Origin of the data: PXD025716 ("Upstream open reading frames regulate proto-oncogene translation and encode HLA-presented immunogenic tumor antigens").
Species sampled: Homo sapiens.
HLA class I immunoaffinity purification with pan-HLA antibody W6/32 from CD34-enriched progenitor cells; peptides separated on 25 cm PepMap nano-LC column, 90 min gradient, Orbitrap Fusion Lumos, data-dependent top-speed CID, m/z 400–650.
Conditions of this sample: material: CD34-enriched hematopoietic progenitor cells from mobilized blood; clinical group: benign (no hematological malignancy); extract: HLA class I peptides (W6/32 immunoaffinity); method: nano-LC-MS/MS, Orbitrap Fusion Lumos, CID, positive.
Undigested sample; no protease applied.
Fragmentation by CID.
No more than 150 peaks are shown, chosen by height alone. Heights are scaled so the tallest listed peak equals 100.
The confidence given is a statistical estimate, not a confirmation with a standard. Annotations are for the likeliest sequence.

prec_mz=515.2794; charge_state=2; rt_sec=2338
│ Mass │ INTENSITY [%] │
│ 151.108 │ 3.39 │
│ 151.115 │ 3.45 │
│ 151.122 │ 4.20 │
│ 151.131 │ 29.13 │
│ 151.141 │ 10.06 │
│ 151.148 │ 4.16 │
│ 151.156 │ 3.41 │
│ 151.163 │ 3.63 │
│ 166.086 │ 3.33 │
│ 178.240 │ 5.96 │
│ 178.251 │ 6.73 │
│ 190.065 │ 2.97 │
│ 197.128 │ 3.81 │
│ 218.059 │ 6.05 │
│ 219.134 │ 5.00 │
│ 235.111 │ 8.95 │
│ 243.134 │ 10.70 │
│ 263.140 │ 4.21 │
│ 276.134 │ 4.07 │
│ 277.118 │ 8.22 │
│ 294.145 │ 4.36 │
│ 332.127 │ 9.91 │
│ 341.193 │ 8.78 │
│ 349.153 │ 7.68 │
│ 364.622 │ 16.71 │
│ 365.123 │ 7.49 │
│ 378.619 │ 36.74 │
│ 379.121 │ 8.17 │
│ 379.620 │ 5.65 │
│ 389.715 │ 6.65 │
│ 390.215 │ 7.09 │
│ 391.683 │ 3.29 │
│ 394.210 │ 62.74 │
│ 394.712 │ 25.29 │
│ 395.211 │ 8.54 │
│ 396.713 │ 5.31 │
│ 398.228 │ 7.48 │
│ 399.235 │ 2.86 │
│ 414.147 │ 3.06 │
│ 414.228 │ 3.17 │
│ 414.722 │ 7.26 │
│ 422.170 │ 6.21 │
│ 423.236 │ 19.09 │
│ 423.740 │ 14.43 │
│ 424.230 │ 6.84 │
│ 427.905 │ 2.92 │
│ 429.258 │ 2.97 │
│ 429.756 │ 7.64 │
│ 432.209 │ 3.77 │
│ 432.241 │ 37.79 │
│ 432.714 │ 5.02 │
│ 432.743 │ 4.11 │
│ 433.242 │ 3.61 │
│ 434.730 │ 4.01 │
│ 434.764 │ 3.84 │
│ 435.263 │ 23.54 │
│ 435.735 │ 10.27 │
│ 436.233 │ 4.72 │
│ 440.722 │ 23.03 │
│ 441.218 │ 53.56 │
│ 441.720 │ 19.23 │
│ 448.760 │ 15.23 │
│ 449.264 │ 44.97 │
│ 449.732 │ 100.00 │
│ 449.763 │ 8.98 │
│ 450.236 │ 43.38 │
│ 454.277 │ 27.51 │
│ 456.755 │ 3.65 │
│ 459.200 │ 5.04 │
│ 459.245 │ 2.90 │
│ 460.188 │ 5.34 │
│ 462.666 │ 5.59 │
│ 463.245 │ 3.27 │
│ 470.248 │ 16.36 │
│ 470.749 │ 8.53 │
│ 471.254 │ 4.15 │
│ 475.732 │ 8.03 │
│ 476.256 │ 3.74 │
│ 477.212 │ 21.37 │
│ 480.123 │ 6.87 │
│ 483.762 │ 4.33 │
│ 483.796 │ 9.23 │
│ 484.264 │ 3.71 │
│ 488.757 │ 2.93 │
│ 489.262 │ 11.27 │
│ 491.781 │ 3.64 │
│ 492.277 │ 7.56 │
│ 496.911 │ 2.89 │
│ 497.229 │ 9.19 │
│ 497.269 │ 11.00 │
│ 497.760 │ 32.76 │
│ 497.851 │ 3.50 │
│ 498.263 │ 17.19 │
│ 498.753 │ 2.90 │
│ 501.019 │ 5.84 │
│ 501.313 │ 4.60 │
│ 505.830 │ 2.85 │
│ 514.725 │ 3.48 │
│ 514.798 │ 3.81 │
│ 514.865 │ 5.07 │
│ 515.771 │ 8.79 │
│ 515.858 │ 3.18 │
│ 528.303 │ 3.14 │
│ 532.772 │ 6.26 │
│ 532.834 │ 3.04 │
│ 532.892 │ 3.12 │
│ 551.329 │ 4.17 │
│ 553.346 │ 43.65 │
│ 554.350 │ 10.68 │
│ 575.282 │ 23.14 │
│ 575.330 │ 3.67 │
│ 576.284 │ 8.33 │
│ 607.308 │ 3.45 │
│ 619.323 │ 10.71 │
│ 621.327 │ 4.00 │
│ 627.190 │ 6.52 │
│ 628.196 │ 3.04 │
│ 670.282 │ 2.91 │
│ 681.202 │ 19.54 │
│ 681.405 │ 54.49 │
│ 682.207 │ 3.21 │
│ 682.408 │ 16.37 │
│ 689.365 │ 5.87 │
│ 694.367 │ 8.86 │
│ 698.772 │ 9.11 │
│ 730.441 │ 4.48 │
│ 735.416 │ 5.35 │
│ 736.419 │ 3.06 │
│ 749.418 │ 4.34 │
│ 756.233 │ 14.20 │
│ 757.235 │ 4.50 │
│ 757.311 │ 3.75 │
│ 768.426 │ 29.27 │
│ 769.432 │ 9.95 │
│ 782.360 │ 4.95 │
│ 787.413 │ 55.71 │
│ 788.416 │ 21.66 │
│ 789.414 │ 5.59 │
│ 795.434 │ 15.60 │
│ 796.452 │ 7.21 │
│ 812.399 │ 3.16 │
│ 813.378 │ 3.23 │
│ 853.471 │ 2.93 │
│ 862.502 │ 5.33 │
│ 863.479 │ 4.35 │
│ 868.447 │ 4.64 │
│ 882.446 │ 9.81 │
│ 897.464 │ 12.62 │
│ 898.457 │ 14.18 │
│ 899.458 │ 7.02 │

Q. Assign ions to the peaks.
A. y2+ +CL at 235.111, y3+ +N at 349.153, y4+ +Q at 477.212, y6+ +LV at 689.365, y7++ +R at 423.236, b3+ +SPR at 341.193, b4+ +L at 454.277, b5+ +V at 553.346, b6+ +Q at 681.405, b7++ +N at 398.228, b8+ +C at 898.457, b8++ at 449.732, y3-NH3+ at 332.127, y4-H2O+ at 459.200, y4-NH3+ at 460.188, y7-NH3++ at 414.722, y8-NH3++ at 463.245, b7-NH3++ at 389.715, b8-H2O++ at 440.722, b8-NH3++ at 441.218, y7++ iso1 at 423.740, b8-NH3++ iso1 at 441.720, b8++ iso1 at 450.236, b5+ iso1 at 554.350, b6+ iso1 at 682.408, b8+ iso1 at 899.458

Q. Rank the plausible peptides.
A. SPRLVQNCL
Assignment confidence: 99%

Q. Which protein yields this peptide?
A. Junction plakoglobin (JUP, P14923), residues 365 to 373.

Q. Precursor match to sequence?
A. Referenced to the computed m/z of 515.2791, the error is +0.5 ppm.